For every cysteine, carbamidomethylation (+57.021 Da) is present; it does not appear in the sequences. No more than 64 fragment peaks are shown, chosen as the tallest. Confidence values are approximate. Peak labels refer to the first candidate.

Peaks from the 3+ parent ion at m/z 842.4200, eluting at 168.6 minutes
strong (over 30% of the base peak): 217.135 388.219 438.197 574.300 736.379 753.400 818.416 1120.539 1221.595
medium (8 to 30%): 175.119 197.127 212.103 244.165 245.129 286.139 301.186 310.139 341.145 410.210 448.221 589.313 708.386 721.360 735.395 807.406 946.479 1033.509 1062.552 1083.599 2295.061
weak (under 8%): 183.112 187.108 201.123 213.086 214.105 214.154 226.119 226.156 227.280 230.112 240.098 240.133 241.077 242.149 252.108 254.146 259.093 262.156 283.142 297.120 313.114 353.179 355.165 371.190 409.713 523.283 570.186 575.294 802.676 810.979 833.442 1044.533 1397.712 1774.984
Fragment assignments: 244.165 = y2+ +PK | 301.186 = y3+ +G | 388.219 = y4+ +S | 574.300 = y5+ +W | 721.360 = y6+ +F | 818.416 = y7+ +P | 409.713 = y7++ | 946.479 = y9+ +GA | 1033.509 = y10+ +S | 1120.539 = y11+ +S | 1221.595 = y12+ +T | 242.149 = b2+ +QL | 753.400 = b6+ | 1062.552 = b9+ +PPD | 226.156 = y2-H2O+ | 371.190 = y4-NH3+ | 589.313 = b5-NH3+ | 735.395 = b6-H2O+ | 736.379 = b6-NH3+ | 833.442 = b7-NH3+ | 1044.533 = b9-H2O+ | 214.154 = a2+ | 213.086 = PD internal | 217.135 = FP-CO internal | 226.119 = GAP internal | 245.129 = FP internal | 252.108 = HN internal | 310.139 = PPD internal
Suggested sequence: QLLHNFPPDQ(+0.98)LTSSGAPFWSGPK
ID confidence: 60%
Competing matches: QLLHNFPPDQLTSSGAPFWSGPK selected as M+1 40%
Protein: Ubiquitin-like modifier-activating enzyme 1 (UBA1, P22314)
Location: 724-746
Organism: Homo sapiens

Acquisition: Organism: Homo sapiens. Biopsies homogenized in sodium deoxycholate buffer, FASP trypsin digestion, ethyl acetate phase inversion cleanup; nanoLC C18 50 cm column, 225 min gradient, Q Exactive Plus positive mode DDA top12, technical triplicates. Recorded for this sample: material: colon mucosa biopsy (sigmoid); clinical group: healthy control; method: nanoLC C18, Q Exactive Plus, positive DDA, label-free. Peptides were produced with trypsin as the protease. Fragmentation method: HCD.